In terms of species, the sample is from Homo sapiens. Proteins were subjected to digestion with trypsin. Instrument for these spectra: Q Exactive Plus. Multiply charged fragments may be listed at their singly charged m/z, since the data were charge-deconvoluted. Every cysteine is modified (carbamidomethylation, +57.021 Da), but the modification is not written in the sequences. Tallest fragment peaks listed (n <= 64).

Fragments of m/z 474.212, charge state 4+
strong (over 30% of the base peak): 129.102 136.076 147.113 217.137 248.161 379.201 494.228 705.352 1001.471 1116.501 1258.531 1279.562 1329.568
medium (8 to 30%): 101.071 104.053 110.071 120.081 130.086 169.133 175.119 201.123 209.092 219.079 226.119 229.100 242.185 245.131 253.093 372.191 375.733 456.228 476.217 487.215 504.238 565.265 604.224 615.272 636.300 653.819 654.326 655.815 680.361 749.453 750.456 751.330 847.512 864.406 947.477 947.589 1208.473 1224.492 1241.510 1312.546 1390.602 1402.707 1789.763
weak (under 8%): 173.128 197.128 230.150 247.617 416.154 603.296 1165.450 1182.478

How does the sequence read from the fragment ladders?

Given a precursor m/z of 474.212 and a charge of 4+, the neutral mass equals 1892.819 Da.

y series | from C-terminus | start H2O + H+ (19.018):
y1 147.113: +128.095 = K
y2 248.161: +101.048 = T
y3 379.201: +131.040 = M
y4 494.228: +115.027 = D
y5 565.265: +71.037 = A
y6 636.300: +71.035 = A
y7 751.330: +115.030 = D
y8 864.406: +113.076 = L/I
y9 1001.471: +137.065 = H
y10 1116.501: +115.030 = D
y11 1279.562: +163.061 = Y
MH+ exceeds the last y ion by 614.26, corresponding to residues left unassigned

b series, read from the N-terminus, beginning at a proton (1.007):
b 372.191: +371.184 = residues left unassigned
b 487.215: +115.024 = D
b 615.272: +128.057 = Q
b 1258.531: +643.259 = residues left unassigned
b 1329.568: +71.037 = A

What the steps support is <371.184>DQYDHLDAADMTK; they leave the rest open. I and L are not distinguished.

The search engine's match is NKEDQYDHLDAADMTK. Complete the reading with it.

Gap 371.184 -> NKE (371.180)
The peptide's calculated mass is 1892.821 Da.

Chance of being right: 0.99
Peak labels:
  494.228 y4
  1258.531 b10
  129.102 y1-H2O
  1279.562 y11
  379.201 y3
  248.161 y2
  136.076 immonium Y
  147.113 y1
  1329.568 b11
  1116.501 y10
  1001.471 y9
  1241.510 b10-NH3
  751.330 y7
  110.071 immonium H
  565.265 y5
  1390.602 y12-NH3
  1312.546 b11-NH3
  864.406 y8
  104.053 immonium M
  636.300 y6
  130.086 y1-NH3
  253.093 int DH
  487.215 b4
  226.119 b2-NH3
  615.272 b5
  101.071 immonium Q
  372.191 b3
  476.217 y4-H2O
  230.150 y2-H2O
  247.617 y4++
  416.154 int YDH